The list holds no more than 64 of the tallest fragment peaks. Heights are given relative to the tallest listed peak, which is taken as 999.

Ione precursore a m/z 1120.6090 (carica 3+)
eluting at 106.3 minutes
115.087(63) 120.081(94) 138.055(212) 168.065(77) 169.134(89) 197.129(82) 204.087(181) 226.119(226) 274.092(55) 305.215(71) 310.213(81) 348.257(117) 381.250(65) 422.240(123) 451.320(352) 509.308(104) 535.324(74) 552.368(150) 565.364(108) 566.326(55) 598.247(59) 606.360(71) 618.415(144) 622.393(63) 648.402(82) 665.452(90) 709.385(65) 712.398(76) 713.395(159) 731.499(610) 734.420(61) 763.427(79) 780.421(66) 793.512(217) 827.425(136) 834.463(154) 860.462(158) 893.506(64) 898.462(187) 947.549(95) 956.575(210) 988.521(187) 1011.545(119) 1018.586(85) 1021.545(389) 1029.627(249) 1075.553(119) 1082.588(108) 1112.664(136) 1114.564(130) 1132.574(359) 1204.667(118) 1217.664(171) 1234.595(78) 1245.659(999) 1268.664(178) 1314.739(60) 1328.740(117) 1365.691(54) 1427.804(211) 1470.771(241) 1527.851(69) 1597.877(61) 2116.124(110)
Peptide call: [TMTpro]-NFFFQSGLPQPVLAQIWALADM[Oxidation]NK[TMTpro], high
Mods: a TMTpro tag on the N-terminus, oxidation on M22 and a TMTpro tag on K24
Chemical formula: C145[13C]14H241N33[15N]4O40S
Theoretical neutral mass: 3358.8033 Da
Precursor mass error: +0.5 ppm
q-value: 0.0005
Protein: Intersectin-1 (Itsn1, Q9WVE9)
Location: 46-69
Protein's organism: Rattus norvegicus
Peaks accounted for: 120.081 (immonium F) | 305.215 (intact tag) | 310.213 (internal PVL) | 381.250 (internal PVLA) | 422.240 (internal PQPV) | 451.320 (y1) | 509.308 (internal PVLAQ) | 535.324 (internal PQPVL) | 565.364 (y2) | 566.326 (b2) | 606.360 (internal PQPVLA) | 622.393 (internal PVLAQI) | 648.402 (y3-CH4SO) | 712.398 (y3) | 713.395 (b3) | 763.427 (y4-CH4SO) | 827.425 (y4) | 834.463 (y5-CH4SO) | 860.462 (b4) | 898.462 (y5) | 947.549 (y6-CH4SO) | 988.521 (b5) | 1011.545 (y6) | 1018.586 (y7-CH4SO) | 1075.553 (b6) | 1082.588 (y7) | 1114.564 (b7-H2O) | 1132.574 (b7) | 1204.667 (y8-CH4SO) | 1217.664 (a8) | 1245.659 (b8) | 1268.664 (y8) | 1470.771 (b10)

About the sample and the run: Sample from Rattus norvegicus. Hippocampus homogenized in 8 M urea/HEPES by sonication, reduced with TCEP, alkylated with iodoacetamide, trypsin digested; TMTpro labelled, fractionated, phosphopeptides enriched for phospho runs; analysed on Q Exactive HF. The protease used was trypsin. The instrument in this experiment was Q Exactive HF.